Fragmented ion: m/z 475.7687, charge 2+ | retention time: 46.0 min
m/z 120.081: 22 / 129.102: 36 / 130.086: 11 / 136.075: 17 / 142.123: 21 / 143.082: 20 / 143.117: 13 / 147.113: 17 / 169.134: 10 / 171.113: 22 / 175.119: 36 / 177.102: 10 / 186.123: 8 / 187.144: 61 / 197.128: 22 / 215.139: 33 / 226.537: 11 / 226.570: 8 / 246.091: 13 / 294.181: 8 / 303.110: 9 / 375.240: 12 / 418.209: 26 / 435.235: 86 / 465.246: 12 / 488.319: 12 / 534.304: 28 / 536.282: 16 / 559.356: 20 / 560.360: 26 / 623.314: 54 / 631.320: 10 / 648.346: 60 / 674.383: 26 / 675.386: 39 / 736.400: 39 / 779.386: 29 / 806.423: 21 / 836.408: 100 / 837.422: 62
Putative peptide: ITISAGNFK (prob. 0.99)
PTMs: none; Chemical formula: C43H71N11O13; Monoisotopic mass: 949.5233 Da; Explained intensity: 30%; Bonds covered: 6 of 8; Order not fixed by the main ion series: I1-T2, G6-N7
Fragment matches: immonium F (120.08); y1-H2O (129.10); y1-NH3 (130.09); y1 (147.11); a2 (187.14); b2-H2O (197.13); b2 (215.14); y2 (294.18); y4 (465.25); y5 (536.28); y6 (623.31); y7 (736.40)
Likely interfering peptide: LGMNVPYR/2 at m/z 475.25, with b2 (171.11); y1 (175.12); y3 (435.24); y4 (534.30); y5 (648.35); y6 (779.39); y7 (836.41)

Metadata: The sample is from Fervidobacterium pennivorans DSM 9078. Sample details: strain: DSM 9078; genome: CP003260. Protein digestion was performed with trypsin. Source instrument: Orbitrap Exploris 480.